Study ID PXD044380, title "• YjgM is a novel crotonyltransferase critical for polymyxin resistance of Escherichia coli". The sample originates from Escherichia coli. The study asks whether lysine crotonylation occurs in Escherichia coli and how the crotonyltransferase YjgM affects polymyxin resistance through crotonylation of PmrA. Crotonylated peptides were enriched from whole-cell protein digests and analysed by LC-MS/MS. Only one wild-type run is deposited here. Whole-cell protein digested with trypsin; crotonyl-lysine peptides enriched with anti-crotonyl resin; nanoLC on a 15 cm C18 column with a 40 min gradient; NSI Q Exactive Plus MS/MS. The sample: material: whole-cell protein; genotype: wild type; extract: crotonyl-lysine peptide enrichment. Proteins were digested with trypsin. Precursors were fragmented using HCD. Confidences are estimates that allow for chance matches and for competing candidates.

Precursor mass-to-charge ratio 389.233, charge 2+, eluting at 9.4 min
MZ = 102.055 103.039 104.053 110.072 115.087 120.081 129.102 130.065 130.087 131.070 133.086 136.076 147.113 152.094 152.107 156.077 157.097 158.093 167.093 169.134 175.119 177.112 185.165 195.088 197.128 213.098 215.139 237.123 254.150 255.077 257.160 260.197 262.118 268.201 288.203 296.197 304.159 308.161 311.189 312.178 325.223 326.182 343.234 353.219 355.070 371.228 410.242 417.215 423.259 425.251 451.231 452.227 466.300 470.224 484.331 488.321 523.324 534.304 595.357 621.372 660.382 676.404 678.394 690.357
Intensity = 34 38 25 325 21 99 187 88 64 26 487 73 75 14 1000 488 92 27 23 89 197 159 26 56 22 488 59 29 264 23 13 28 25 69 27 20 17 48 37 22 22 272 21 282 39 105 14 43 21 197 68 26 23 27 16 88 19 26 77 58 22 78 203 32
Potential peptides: {"VGK[+68.0262]VLGH": 0.90}
Modifications: crotonylation on K3 | Molecular formula: C36H60N10O9 | Intensity explained: 41% | Cleavages seen: 6 of 6 | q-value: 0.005 | Protein match: Large ribosomal subunit assembly factor BipA (bipA, P0A3B3) | Protein's organism: Escherichia coli | Neutral mass: 776.451 Da | Termini: one end was not made by the enzyme | Stretches of unproven order: none
Ions assigned: H immonium at 110.072, a2 at 129.102, y1 at 156.077, b2 at 157.097, y2-H2O at 195.088, y2 at 213.098, y5²⁺ at 311.189, a3 at 325.223, y3 at 326.182, b3 at 353.219, y4 at 425.251, internal GK[+68.0262]VL at 466.300, y5 at 621.372, y6 at 678.394